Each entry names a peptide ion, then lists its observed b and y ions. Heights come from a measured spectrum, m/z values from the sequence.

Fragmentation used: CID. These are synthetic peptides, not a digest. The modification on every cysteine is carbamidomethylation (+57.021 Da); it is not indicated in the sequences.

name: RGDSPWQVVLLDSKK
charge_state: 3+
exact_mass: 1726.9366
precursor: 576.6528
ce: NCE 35
moz: [257.124, 275.208, 295.679, 329.157, 350.164, 352.221, 362.240, 401.755, 414.193, 416.189, 451.289, 463.728, 477.267, 513.242, 515.319, 569.804, 590.351, 626.346, 656.885, 683.859, 699.321, 700.401, 703.435, 727.375, 786.425, 791.423, 802.503, 827.379, 901.572, 926.448, 1025.516, 1029.630, 1138.600, 1251.684, 1453.743]
y: [5, 2, 1, 9, 55, 5, 22, 14, 27, 33, 13, 55, 31, 59, 9, 6, 59, 7, 3, 3, 40, 22, 100, 2, 2, 4, 85, 60, 51, 43, 17, 9, 4, 2, 1]
annotation: ["b5^2", "y2", "y5^2", "b3", "b6^2", "y6^2", "y3", "y7^2", "b7^2", "b4", "y8^2", "b8^2", "y4", "b5", "y9^2", "b10^2", "y5", "b11^2", "y11^2", "b12^2", "b6", "y12^2", "y6", "b13^2", "y14^2", "b14^2", "y7", "b7", "y8", "b8", "b9", "y9", "b10", "b11", "b13"]

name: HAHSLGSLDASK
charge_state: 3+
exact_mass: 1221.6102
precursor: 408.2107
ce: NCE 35
moz: [147.113, 173.585, 209.103, 217.101, 273.643, 302.154, 305.182, 346.162, 395.719, 402.212, 420.209, 433.194, 439.235, 459.725, 495.244, 533.293, 538.760, 543.283, 546.278, 603.300, 620.325, 677.346, 690.332, 790.430]
y: [2, 7, 3, 7, 17, 10, 16, 12, 2, 100, 8, 11, 2, 16, 4, 7, 3, 2, 2, 2, 7, 54, 1, 2]
annotation: ["y1", "b3^2", "b2", "b4^2", "b5^2", "b6^2", "y3", "b3", "y8^2", "b8^2", "y4", "b4", "y9^2", "b9^2", "b10^2", "y5", "b11^2", "y11^2", "b5", "b6", "y6", "y7", "b7", "y8"]

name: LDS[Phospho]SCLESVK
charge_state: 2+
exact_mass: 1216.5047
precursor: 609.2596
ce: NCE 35
moz: [229.118, 246.181, 288.174, 333.213, 368.189, 396.117, 411.705, 462.256, 483.149, 495.204, 552.718, 575.340, 643.179, 735.371, 756.263, 822.403, 885.306, 972.338, 989.401, 1071.406, 1104.428]
y: [50, 10, 3, 100, 8, 22, 2, 77, 4, 10, 14, 56, 9, 56, 4, 51, 16, 5, 86, 8, 26]
annotation: ["b2", "y2", "y5^2", "y3", "y6^2", "b3", "y7^2", "y4", "b4", "y8^2", "y9^2", "y5", "b5", "y6", "b6", "y7", "b7", "b8", "y8", "b9", "y9"]

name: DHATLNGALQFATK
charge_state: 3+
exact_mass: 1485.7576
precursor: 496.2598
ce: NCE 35
moz: [147.113, 248.160, 253.093, 297.666, 319.198, 324.130, 326.656, 354.208, 355.167, 389.727, 390.685, 418.237, 425.178, 447.227, 466.266, 475.259, 511.257, 538.262, 584.791, 594.325, 617.843, 620.309, 652.305, 670.833, 707.409, 709.326, 778.446, 780.363, 835.467, 893.448]
y: [3, 21, 8, 8, 9, 3, 5, 39, 12, 14, 63, 17, 9, 63, 39, 7, 16, 10, 8, 91, 1, 40, 9, 18, 100, 26, 7, 35, 5, 3]
annotation: ["y1", "y2", "b2", "y5^2", "y3", "b3", "b6^2", "y6^2", "b7^2", "y7^2", "b8^2", "y8^2", "b4", "b9^2", "y4", "y9^2", "b10^2", "b5", "b11^2", "y5", "y12^2", "b12^2", "b6", "b13^2", "y6", "b7", "y7", "b8", "y8", "b9"]

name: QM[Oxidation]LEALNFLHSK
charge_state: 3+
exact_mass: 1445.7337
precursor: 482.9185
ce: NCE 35
moz: [234.145, 242.648, 276.101, 316.182, 371.204, 373.203, 389.185, 429.745, 465.264, 484.288, 518.228, 529.785, 586.327, 589.265, 607.305, 631.356, 650.821, 659.845, 702.349, 745.399, 816.392, 858.483, 929.520, 1058.563]
y: [17, 5, 3, 14, 17, 54, 5, 41, 100, 10, 2, 59, 98, 21, 11, 44, 13, 6, 8, 49, 8, 3, 3, 2]
annotation: ["y2", "y4^2", "b2", "y5^2", "y3", "y6^2", "b3", "y7^2", "y8^2", "y4", "b4", "y9^2", "y10^2", "b5", "b10^2", "y5", "b11^2", "y11^2", "b6", "y6", "b7", "y7", "y8", "y9"]

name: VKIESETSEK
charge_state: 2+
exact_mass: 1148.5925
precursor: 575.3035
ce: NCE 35
moz: [228.171, 341.255, 363.187, 464.235, 470.297, 525.769, 557.329, 593.278, 680.310, 686.372, 787.420, 809.352, 874.452, 922.436, 1003.494]
y: [15, 10, 2, 5, 4, 27, 3, 2, 13, 3, 2, 38, 1, 100, 5]
annotation: ["b2", "b3", "y3", "y4", "b4", "y9^2", "b5", "y5", "y6", "b6", "b7", "y7", "b8", "y8", "b9"]

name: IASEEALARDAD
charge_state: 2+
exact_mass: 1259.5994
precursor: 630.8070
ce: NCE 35
moz: [185.128, 205.082, 272.160, 320.109, 330.669, 401.203, 430.709, 471.256, 476.210, 495.230, 528.770, 530.246, 538.746, 547.247, 564.288, 574.265, 601.283, 660.331, 714.367, 731.368, 785.404, 860.411, 941.505, 989.453, 1056.532, 1076.485, 1127.569, 1147.523]
y: [3, 3, 4, 11, 1, 6, 1, 13, 60, 2, 74, 21, 21, 78, 100, 5, 31, 44, 27, 35, 25, 25, 61, 7, 23, 35, 3, 4]
annotation: ["b2", "y2", "b3", "y3", "y6^2", "b4", "y8^2", "b9^2", "y4", "y9^2", "b10^2", "b5", "y10^2", "y5", "b11^2", "y11^2", "b6", "y6", "b7", "y7", "b8", "y8", "b9", "y9", "b10", "y10", "b11", "y11"]

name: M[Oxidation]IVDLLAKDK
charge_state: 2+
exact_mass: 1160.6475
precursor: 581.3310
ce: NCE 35
moz: [261.127, 262.140, 360.195, 390.235, 451.271, 461.272, 475.222, 574.356, 687.440, 701.390, 772.427, 802.467, 900.522, 901.535, 1014.619, 1015.549]
y: [19, 15, 35, 12, 8, 27, 31, 23, 46, 8, 12, 77, 4, 100, 4, 19]
annotation: ["b2", "y2", "b3", "y3", "y8^2", "y4", "b4", "y5", "y6", "b6", "b7", "y7", "b8", "y8", "y9", "b9"]